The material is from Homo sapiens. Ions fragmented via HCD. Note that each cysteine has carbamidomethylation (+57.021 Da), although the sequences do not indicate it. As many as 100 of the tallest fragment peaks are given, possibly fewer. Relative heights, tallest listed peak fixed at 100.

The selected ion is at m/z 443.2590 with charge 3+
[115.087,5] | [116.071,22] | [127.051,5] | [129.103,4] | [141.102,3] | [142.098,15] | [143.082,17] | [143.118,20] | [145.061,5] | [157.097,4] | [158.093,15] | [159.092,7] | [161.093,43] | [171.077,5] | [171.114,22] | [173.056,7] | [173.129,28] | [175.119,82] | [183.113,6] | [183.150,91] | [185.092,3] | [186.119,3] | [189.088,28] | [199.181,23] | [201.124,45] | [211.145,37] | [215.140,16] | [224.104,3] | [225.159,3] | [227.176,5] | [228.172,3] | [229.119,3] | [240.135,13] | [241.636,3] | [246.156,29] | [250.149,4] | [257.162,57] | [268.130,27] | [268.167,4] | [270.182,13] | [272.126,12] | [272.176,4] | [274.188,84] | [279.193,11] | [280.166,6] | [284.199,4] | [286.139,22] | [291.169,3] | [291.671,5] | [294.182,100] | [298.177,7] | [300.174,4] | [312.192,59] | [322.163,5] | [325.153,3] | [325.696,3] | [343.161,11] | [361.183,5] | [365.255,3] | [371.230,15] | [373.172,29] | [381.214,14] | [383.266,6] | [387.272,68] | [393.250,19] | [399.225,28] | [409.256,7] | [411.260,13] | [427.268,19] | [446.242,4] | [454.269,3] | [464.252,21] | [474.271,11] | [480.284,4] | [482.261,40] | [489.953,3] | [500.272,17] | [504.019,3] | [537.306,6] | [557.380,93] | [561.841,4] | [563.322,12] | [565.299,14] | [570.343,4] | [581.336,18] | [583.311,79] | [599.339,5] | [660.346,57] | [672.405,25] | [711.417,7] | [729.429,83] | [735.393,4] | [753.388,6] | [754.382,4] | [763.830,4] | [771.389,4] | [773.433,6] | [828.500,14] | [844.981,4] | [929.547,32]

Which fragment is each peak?
129.103 internal VG-28, 143.118 internal LG-28, 145.061 internal GD-28, 157.097 internal VG, 158.093 y1-17, 161.093 a2, 171.077 b2-18, 171.114 internal LG, 173.056 internal GD, 173.129 internal TV-28, 175.119 y1, 183.113 internal TV-18, 183.150 internal PI-28, 185.092 internal SP, 189.088 b2, 201.124 internal TV, 211.145 internal PI, 215.140 internal IT, 229.119 internal DL, 257.162 y2-17, 268.130 b3-18, 270.182 internal GIV, 272.126 internal VGD, 274.188 y2, 279.193 y5(2+), 280.166 internal SPI-18, 284.199 internal LGI, 286.139 b3, 294.182 internal PIT-18, 298.177 internal SPI, 312.192 internal PIT, 343.161 internal GDLG, 371.230 a4, 373.172 internal TVGD, 381.214 b4-18, 383.266 internal LGIV, 387.272 y3, 399.225 b4, 411.260 internal PITV, 427.268 y4-17, 482.261 b5-18, 500.272 b5, 557.380 y5, 570.343 y11(2+), 581.336 b6-18, 583.311 internal PITVGD, 599.339 b6, 672.405 y6, 711.417 y7-18, 729.429 y7, 771.389 b8, 828.500 y8, 929.547 y9

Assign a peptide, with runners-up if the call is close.
TSPITVGDLGIVR (99%)